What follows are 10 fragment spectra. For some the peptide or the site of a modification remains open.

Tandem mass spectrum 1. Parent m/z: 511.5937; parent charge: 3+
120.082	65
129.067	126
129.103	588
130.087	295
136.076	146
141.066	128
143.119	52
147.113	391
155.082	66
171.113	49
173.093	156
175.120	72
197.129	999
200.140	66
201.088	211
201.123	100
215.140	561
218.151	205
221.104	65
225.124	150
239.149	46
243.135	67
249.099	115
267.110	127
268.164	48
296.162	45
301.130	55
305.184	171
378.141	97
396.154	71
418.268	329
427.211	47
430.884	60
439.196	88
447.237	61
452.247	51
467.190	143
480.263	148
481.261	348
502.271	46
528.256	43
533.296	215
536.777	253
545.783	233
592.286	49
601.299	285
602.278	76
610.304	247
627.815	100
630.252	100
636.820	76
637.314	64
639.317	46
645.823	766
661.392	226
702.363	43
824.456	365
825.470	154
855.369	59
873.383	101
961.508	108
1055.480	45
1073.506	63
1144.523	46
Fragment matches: 147.113 (y1+), 218.151 (y2+), 305.184 (y3+), 418.268 (y4+), 533.296 (y5+), 661.392 (y6+), 824.456 (y7+), 961.508 (y8+), 481.261 (y8++), 545.783 (y9++), 610.304 (y10++), 645.823 (y11++), 430.884 (y11+++), 702.363 (y12++), 243.135 (b2+), 129.103 (y1-H2O+), 130.087 (y1-NH3+), 200.140 (y2-H2O+), 201.123 (y2-NH3+), 536.777 (y9-H2O++), 601.299 (y10-H2O++), 636.820 (y11-H2O++), 637.314 (y11-NH3++), 225.124 (b2-H2O+), 296.162 (b3-H2O+), 215.140 (a2+), 173.093 (internal-AE-CO), 201.088 (internal-AE), 249.099 (internal-EH-H2O), 267.110 (internal-EH), 301.130 (internal-HY), 378.141 (internal-EEH-H2O), 396.154 (internal-EEH), 467.190 (internal-AEEH), 136.076 (Y immonium)
Peptide: ELAEEHYKDLSAK (99%)
Formula: C67H105N17O24
Intensity explained: 71%
Measured neutral mass: 1531.759 Da

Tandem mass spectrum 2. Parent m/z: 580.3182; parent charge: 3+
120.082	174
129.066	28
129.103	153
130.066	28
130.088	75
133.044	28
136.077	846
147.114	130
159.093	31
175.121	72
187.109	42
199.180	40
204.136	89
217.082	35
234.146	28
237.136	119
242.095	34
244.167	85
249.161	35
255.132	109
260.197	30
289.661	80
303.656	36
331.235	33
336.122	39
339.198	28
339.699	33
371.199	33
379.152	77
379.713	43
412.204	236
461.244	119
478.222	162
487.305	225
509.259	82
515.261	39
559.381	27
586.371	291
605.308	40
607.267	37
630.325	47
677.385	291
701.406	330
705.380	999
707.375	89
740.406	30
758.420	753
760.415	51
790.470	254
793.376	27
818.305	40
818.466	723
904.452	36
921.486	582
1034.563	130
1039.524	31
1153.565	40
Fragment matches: 147.114 (y1+), 921.486 (y7+), 461.244 (y7++), 1034.563 (y8+), 705.380 (b6+), 818.466 (b7+), 129.103 (y1-H2O+), 130.088 (y1-NH3+), 130.066 (y2-NH3++), 904.452 (y7-NH3+), 509.259 (y8-NH3++), 136.077 (Y immonium)
Peptide: LVTVYELLKEM[Oxidation]QEK (55%); something else (45%)
Measured neutral mass: 1737.933 Da

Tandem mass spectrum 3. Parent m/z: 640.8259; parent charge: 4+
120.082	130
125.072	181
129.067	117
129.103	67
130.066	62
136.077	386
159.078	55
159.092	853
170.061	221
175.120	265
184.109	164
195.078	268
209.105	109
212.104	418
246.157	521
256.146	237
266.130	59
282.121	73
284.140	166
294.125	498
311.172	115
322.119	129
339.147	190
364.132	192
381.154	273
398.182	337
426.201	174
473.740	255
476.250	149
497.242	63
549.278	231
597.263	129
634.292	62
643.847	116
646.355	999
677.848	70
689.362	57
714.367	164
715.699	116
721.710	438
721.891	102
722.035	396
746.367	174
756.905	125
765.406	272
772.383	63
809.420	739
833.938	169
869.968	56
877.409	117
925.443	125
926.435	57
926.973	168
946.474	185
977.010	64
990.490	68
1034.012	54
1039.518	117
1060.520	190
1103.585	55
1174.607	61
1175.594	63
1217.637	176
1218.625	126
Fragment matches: 175.120 (y1+), 246.157 (y2+), 476.250 (y4+), 646.355 (y6+), 809.420 (y7+), 946.474 (y8+), 473.740 (y8++), 1060.520 (y9+), 643.847 (y11++), 721.891 (y13++), 765.406 (y14++), 833.938 (y15++), 926.973 (y17++), 689.362 (y19+++), 721.710 (y20+++), 212.104 (b2+), 398.182 (b3+), 772.383 (b21+++), 756.905 (y14-NH3++), 195.078 (b2-NH3+), 381.154 (b3-NH3+), 1034.012 (b19-H2O++), 184.109 (a2+), 209.105 (internal-AH), 256.146 (internal-PW-CO), 282.121 (internal-HSG), 284.140 (internal-PW), 311.172 (internal-PNV), 426.201 (internal-PNVD), 136.077 (Y immonium), 159.092 (W immonium)
Peptide: NPWPNVDAHSGVLLNHYGLTEAR (99%)
Formula: C114H170N34O34
Intensity explained: 66%
Measured neutral mass: 2559.274 Da

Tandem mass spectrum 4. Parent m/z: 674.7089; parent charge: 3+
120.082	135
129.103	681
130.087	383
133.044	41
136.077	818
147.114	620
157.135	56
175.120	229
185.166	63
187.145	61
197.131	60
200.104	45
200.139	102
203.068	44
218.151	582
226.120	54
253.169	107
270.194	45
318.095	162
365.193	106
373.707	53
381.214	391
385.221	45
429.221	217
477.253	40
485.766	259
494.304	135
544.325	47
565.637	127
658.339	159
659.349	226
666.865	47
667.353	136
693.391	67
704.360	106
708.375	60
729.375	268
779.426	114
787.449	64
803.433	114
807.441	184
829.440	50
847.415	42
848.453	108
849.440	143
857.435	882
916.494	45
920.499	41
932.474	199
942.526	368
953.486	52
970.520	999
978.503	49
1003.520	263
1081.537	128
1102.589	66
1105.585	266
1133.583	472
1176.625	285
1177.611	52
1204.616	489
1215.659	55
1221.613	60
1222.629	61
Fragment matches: 175.120 (y1+), 544.325 (y5+), 659.349 (y6+), 787.449 (y7+), 916.494 (y8+), 1003.520 (y9+), 1102.589 (y10+), 1215.659 (y11+), 693.391 (y13++), 779.426 (y15++), 565.637 (y16+++), 708.375 (b7+), 807.441 (b8+), 385.221 (y7-H2O++), 197.131 (b2-H2O+), 187.145 (a2+)
Peptide: ITLHGDAVLVSEKDQAAVR (90%)
Formula: C87H148N26O29
Intensity explained: 14%
Measured neutral mass: 2021.105 Da

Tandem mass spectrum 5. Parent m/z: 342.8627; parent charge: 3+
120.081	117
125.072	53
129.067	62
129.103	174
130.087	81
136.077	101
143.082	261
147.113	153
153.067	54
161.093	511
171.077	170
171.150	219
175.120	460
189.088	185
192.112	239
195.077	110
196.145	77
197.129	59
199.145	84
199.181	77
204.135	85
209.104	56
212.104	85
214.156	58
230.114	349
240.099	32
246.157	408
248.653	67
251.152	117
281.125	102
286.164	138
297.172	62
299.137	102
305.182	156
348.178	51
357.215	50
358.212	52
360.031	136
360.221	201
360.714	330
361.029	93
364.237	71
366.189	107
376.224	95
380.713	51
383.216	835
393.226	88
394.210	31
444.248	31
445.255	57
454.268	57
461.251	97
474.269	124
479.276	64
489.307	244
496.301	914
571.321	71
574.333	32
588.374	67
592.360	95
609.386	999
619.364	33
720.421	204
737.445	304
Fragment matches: 175.120 (y1+), 246.157 (y2+), 383.216 (y3+), 192.112 (y3++), 496.301 (y4+), 248.653 (y4++), 609.386 (y5+), 737.445 (y6+), 189.088 (b2+), 366.189 (y3-NH3+), 479.276 (y4-NH3+), 592.360 (y5-NH3+), 720.421 (y6-NH3+), 360.714 (y6-NH3++), 171.077 (b2-H2O+), 161.093 (a2+), 209.104 (internal-HA), 212.104 (internal-TQ-H2O), 230.114 (internal-TQ), 251.152 (internal-LH), 364.237 (internal-LLH)
Peptide: TSTQLLHAR (99%)
Formula: C43H75N15O14
Intensity explained: 62%
Measured neutral mass: 1025.566 Da

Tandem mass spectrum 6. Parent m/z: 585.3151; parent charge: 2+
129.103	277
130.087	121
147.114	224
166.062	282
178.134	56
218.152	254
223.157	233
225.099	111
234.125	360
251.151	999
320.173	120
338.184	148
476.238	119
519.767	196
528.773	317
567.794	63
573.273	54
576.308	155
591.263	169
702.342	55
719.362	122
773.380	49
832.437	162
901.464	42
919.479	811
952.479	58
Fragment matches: 147.114 (y1+), 218.152 (y2+), 476.238 (y4+), 591.263 (y5+), 719.362 (y6+), 919.479 (y8+), 528.773 (y9++), 251.151 (b2+), 338.184 (b3+), 952.479 (b8+), 129.103 (y1-H2O+), 130.087 (y1-NH3+), 901.464 (y8-H2O+), 519.767 (y9-H2O++), 320.173 (b3-H2O+), 223.157 (a2+), 576.308 (prec-H2O++), 225.099 (internal-HS)
Peptide: LHSIKDEEAK (99%)
Formula: C50H84N14O18
Intensity explained: 81%
Measured neutral mass: 1168.616 Da

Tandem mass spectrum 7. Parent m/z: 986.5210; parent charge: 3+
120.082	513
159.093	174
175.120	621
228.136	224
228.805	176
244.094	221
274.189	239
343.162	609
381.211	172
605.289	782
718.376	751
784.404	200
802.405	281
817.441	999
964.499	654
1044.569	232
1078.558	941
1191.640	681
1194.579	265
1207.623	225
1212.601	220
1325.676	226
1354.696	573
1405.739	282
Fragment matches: 175.120 (y1+), 274.189 (y2+), 605.289 (y5+), 718.376 (y6+), 817.441 (y7+), 964.499 (y8+), 1078.558 (y9+), 1191.640 (y10+), 1405.739 (y12+), 802.405 (b8+), 1212.601 (b12+), 1325.676 (b13+), 784.404 (b8-H2O+), 1194.579 (b12-H2O+), 228.136 (internal-VQ), 244.094 (internal-QD), 343.162 (internal-VQD), 120.082 (F immonium)
Peptide: ILGSLASC[Carbamidomethyl]PDPTIVQDVLNFVLSDEVR (90%)
Formula: C130H213N33O43S
Intensity explained: 85%
Measured neutral mass: 2956.541 Da

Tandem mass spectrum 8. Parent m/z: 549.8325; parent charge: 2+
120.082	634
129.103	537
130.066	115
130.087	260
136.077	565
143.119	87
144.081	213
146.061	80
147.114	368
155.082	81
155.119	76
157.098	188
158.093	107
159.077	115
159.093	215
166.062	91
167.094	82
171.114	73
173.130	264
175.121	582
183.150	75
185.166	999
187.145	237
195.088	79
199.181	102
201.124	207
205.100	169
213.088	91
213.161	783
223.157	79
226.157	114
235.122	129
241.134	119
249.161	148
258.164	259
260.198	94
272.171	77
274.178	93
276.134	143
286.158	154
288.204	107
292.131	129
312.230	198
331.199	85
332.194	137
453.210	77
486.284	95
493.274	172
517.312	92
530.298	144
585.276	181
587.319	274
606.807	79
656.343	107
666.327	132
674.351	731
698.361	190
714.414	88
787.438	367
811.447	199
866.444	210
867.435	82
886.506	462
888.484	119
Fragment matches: 147.114 (y1+), 332.194 (y4+), 530.298 (y6+), 587.319 (y7+), 674.351 (y8+), 787.438 (y9+), 886.506 (y10+), 213.161 (b2+), 312.230 (b3+), 129.103 (y1-H2O+), 130.087 (y1-NH3+), 656.343 (y8-H2O+), 185.166 (a2+)
Peptide: VIVISGPTGAGK (99%)
Formula: C49H87N13O15
Intensity explained: 40%
Measured neutral mass: 1097.650 Da

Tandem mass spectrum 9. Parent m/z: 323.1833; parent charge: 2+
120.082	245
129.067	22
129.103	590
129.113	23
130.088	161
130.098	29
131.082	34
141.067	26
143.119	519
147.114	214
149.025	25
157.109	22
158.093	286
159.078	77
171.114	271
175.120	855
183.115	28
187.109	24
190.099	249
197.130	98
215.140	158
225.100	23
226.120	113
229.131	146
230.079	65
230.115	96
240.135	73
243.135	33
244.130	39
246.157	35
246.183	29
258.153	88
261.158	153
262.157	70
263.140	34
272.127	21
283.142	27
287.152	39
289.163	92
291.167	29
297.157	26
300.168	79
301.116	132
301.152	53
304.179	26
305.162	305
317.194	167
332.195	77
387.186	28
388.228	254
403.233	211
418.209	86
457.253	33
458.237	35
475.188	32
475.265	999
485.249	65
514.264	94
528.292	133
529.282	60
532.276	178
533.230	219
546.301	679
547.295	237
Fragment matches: 147.114 (y1+), 261.158 (y3+), 332.195 (y4+), 403.233 (y5+), 532.276 (y6+), 243.135 (b2+), 129.103 (y1-H2O+), 130.088 (y1-NH3+), 187.109 (y2-NH3+), 244.130 (y3-NH3+), 514.264 (y6-H2O+), 215.140 (a2+)
Peptide: IEAAGGK (90%)
Formula: C27H48N8O10
Intensity explained: 21%
Measured neutral mass: 644.352 Da

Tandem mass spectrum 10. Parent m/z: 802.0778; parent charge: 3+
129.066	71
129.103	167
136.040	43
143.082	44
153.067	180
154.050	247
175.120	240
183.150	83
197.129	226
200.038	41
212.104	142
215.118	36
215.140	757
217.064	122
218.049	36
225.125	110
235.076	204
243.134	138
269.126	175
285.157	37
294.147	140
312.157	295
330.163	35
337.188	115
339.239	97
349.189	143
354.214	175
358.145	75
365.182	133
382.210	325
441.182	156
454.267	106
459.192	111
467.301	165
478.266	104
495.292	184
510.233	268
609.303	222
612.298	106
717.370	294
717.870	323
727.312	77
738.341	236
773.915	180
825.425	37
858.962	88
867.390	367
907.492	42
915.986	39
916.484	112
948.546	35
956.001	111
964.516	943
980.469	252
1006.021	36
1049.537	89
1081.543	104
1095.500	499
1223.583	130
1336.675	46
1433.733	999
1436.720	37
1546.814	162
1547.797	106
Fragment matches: 175.120 (y1+), 510.233 (y4+), 609.303 (y5+), 738.341 (y6+), 867.390 (y7+), 980.469 (y8+), 1095.500 (y9+), 1223.583 (y10+), 612.298 (y10++), 1336.675 (y11+), 1433.733 (y12+), 717.370 (y12++), 1546.814 (y13+), 773.915 (y13++), 858.962 (y15++), 915.986 (y16++), 964.516 (y17++), 1081.543 (y19++), 243.134 (b2+), 330.163 (b3+), 956.001 (y17-NH3++), 225.125 (b2-H2O+), 312.157 (b3-H2O+), 459.192 (b4-H2O+), 727.312 (b7-H2O+), 907.492 (b9-CH4SO+), 825.425 (b15-NH3++), 1049.537 (b19-NH3++), 215.140 (a2+), 212.104 (internal-PN), 217.064 (internal-SM[Oxidation]-H2O), 235.076 (internal-SM[Oxidation]), 269.126 (internal-PNG), 285.157 (internal-NGL), 339.239 (internal-PLK), 382.210 (internal-PNGL), 454.267 (internal-PLKD), 495.292 (internal-PNGLL), 717.870 (y12++ M+1)
Peptide: EISM[Oxidation]PNGLLPLKDIEEVGYDR (99%)
Formula: C105H170N26O36S
Intensity explained: 76%
Measured neutral mass: 2403.212 Da

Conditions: The sample analysed here came from Arabidopsis thaliana. Soluble proteins from ground 6 DAS seedlings in HEPES buffer, short SDS-PAGE, in-gel trypsin digestion; nanoLC on a 40 cm C18 column, 60 min gradient, Q Exactive HF DDA (top 30). Proteolysis was carried out with trypsin.